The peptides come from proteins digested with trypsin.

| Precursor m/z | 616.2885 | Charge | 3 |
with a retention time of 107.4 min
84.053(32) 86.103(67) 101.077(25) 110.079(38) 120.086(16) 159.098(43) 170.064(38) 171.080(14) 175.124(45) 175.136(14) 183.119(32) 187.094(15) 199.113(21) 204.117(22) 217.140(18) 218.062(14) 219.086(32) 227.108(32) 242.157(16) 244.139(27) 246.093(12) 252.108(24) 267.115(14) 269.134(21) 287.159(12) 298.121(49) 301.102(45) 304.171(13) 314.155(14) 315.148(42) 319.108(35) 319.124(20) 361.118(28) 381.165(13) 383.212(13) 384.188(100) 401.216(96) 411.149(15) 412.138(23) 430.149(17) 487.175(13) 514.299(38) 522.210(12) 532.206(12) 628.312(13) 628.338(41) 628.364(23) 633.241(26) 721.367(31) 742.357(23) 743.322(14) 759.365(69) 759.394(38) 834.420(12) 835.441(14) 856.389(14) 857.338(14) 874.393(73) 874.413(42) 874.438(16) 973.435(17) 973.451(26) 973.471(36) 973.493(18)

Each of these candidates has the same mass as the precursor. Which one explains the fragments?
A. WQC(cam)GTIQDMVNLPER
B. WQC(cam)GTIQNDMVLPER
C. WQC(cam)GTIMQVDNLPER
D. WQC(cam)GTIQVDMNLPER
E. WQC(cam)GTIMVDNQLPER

Option D. Matches (b and y ions) = 10 for A, 9 for B, 8 for C, 13 for D and 7 for E.

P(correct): 0.99
Peaks accounted for: 384.19 y3-NH3, 401.22 y3, 874.39 b7, 298.12 b2-NH3, 175.12 y1, 301.10 int(C(cam)GT-H2O), 874.41 y7, 315.15 b2, 628.34 y5, 514.30 y4, 759.39 y6, 973.47 y8, 319.11 int(C(cam)GT), 227.11 int(PE), 361.12 int(DMN), 633.24 b5, 973.45 b8, 742.36 y6-NH3, 856.39 b7-H2O, 857.34 b7-NH3, 218.06 int(C(cam)G), 304.17 y2, 383.21 y3-H2O, 287.16 a2, 246.09 int(MN), 532.21 b4